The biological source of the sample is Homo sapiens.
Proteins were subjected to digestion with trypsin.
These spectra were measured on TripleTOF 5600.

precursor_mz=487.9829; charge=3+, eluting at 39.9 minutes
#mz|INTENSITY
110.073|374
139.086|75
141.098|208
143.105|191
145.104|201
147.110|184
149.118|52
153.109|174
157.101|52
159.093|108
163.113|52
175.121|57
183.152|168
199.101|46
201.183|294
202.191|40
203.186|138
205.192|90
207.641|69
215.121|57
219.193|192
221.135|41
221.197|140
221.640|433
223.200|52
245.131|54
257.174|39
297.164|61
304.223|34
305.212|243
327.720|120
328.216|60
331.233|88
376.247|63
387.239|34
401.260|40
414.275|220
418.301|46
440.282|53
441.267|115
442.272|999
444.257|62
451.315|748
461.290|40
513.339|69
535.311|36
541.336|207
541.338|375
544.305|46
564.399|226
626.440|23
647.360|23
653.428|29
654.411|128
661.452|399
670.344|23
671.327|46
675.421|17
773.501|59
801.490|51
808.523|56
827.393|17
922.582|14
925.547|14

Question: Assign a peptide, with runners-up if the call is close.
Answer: (+304.21)-HVLFPLK(+304.21)
Assignment confidence: almost certain, 99%

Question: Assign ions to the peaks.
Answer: imm H (110.073); b1²⁺ (221.640); cleaved tag (305.212); b3²⁺ (327.720); y3²⁺ (331.233); a1 (414.275); b1 (442.272); y1 (451.315); a2 (513.339); b2 (541.338); y2 (564.399); a3 (626.440); b3 (654.411); y3 (661.452); b4 (801.490); y4 (808.523)

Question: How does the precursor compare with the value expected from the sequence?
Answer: The calculated m/z comes out at 487.9849, for an error of -4.1 ppm.

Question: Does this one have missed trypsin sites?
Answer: Count: 0.